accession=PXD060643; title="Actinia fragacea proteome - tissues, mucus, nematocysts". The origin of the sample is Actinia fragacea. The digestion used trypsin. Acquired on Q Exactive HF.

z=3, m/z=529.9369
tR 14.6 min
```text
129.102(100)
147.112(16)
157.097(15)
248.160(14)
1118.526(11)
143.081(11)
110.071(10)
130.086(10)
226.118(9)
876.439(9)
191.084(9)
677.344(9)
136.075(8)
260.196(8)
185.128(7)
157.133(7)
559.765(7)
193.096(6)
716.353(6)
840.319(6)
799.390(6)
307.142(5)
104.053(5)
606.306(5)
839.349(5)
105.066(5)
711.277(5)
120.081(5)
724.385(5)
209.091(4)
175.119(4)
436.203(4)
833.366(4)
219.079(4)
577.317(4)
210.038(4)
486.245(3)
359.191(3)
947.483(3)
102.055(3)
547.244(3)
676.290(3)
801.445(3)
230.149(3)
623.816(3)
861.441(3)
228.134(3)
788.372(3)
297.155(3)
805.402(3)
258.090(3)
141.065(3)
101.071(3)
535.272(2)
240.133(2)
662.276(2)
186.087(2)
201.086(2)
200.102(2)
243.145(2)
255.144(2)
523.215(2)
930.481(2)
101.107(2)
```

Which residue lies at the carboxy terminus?
Lysine (K).

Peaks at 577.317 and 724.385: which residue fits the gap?
The difference is 147.068, which corresponds to phenylalanine (F), residue mass 147.068.

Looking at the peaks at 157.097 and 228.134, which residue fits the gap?
With a residue mass of 71.037, alanine (A) matches the gap of 71.037.

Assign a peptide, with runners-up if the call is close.
#1 GVANKPC[+57.0215]HFTVETK (99%)

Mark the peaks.
  147.112 y1
  248.160 y2
  577.317 y5
  724.385 y6
  861.441 y7
  1118.526 y9
  559.765 y9^2+
  623.816 y10^2+
  716.353 y12^2+
  157.097 b2
  228.134 b3
  606.306 b11^2+
  130.086 y1-NH3
  230.149 y2-H2O
  359.191 y3-H2O
  129.102 a2
  186.087 AN internal
  243.145 NK internal
  258.090 PC[+57.0215] internal
  101.107 imm K
  102.055 imm E
  110.071 imm H
  120.081 imm F
Probable second peptide in the scan: LAAQAAVSSDK/2 at m/z 530.79, with b2 185.128, y4 436.203, y5 535.272, y7 677.344, y8 805.402, y9 876.439